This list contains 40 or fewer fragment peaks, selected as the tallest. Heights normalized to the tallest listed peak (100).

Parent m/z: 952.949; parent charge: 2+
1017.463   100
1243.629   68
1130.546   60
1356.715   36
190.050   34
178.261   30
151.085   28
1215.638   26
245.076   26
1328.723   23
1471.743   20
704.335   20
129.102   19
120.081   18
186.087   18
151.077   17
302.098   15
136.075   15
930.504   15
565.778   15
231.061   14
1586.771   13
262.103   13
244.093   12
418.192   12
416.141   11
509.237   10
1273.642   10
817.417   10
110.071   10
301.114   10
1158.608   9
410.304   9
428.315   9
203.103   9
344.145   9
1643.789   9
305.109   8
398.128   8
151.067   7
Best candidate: SPEPRSFTDLLLDDGQD (90%)
Elemental formula: C81H125N21O32
Explained intensity: 68%
Cleavages seen: 7 of 16
Protein match: Plexin domain-containing protein 2 (PLXDC2, Q6UX71)
Measured neutral mass: 1903.883 Da
Order not shown by the fragments: S1-D9, Q16-D17
Identified fragments: [(262.103, "y2"), (1017.463, "b9"), (509.237, "b9²⁺"), (1130.546, "b10"), (565.778, "b10²⁺"), (1243.629, "b11"), (1356.715, "b12"), (1471.743, "b13"), (1586.771, "b14"), (1643.789, "b15"), (244.093, "y2-H2O"), (245.076, "y2-NH3"), (301.114, "y3-H2O"), (302.098, "y3-NH3"), (416.141, "y4-H2O"), (1215.638, "a11"), (1328.723, "a12"), (186.087, "internal-GQ"), (231.061, "internal-DD"), (344.145, "internal-LDD"), (704.335, "internal-PRSFTD"), (120.081, "Imm-F")]

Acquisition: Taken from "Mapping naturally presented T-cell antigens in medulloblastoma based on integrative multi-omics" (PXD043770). The material is from Homo sapiens. The sample: material: brain tumor tissue; clinical group: medulloblastoma; extract: HLA class II immunoprecipitation (Tü39 and L243). No protease digestion was performed before the peptides were measured. Acquisition: HCD on Orbitrap Fusion Lumos.